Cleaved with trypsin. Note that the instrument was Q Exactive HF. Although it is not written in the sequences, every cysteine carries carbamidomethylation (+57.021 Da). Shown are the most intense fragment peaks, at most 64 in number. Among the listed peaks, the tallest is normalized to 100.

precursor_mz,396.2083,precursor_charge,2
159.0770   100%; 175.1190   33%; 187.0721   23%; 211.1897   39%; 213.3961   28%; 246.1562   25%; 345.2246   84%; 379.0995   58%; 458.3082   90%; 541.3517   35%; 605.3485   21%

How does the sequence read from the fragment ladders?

The neutral mass calculated from the precursor m/z 396.2083 and charge 2+ is 790.402 Da.

From the C-terminus, the y series, with water plus one proton (19.018) as its origin:
y1 175.1190: +156.1012 = R
y2 246.1562: +71.0372 = A
y3 345.2246: +99.0684 = V
y4 458.3082: +113.0836 = L/I
y5 605.3485: +147.0403 = M(+15.99)
How far from the last y ion to MH+? 186.06 = a mass that would fit W, or A + D, or E + G

Sequence with mass gaps: [gap 186.06]M(+15.99)LVAR. L is written for L/I.

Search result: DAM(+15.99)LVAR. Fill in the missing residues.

186.06: DA, 186.064 by calculation
Peptide mass: 790.401 Da (calculated).

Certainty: 99%
Fragment matches: 159.08 [a2], 175.12 [y1], 187.07 [b2], 246.16 [y2], 345.22 [y3], 458.31 [y4], 605.35 [y5]